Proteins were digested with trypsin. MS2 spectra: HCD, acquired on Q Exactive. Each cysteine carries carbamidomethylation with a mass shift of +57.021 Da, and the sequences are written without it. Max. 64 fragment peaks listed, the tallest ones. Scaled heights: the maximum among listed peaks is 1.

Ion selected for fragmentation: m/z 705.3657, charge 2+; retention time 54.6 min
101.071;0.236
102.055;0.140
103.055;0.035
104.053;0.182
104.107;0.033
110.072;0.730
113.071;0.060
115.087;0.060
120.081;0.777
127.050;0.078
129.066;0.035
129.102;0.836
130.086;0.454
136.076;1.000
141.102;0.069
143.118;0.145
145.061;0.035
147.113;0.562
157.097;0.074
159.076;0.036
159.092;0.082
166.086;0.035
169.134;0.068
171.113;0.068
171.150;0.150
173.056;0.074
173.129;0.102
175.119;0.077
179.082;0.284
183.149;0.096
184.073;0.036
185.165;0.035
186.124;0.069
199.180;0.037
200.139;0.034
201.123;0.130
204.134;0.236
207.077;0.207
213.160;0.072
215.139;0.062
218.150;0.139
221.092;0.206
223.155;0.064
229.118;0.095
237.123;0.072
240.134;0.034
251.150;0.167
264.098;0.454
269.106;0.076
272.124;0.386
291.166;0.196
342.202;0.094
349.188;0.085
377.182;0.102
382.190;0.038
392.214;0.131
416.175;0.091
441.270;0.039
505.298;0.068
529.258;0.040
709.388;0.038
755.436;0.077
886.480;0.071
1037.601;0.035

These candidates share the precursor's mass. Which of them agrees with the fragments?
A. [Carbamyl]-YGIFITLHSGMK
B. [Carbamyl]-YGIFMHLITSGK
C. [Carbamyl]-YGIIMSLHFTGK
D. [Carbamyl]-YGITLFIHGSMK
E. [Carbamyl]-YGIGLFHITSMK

[Carbamyl]-YGIFMHLITSGK, choice B.

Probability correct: 0.90
Identified fragments: immonium M at 104.053, immonium H at 110.072, immonium F at 120.081, internal SG-H2O at 127.050, y1-H2O at 129.102, y1-NH3 at 130.086, immonium Y at 136.076, internal GI-CO at 143.118, internal SG at 145.061, y1 at 147.113, internal GI at 171.113, a1 at 179.082, y2-H2O at 186.124, y2 at 204.134, b1 at 207.077, internal IT at 215.139, internal HL-CO at 223.155, internal HL at 251.150, b2 at 264.098, internal MH at 269.106, y3 at 291.166, a3 at 349.188, b3 at 377.182, internal MHL at 382.190, y4 at 392.214, internal FMH at 416.175, y5 at 505.298, internal IFMH at 529.258, y7 at 755.436, y8 at 886.480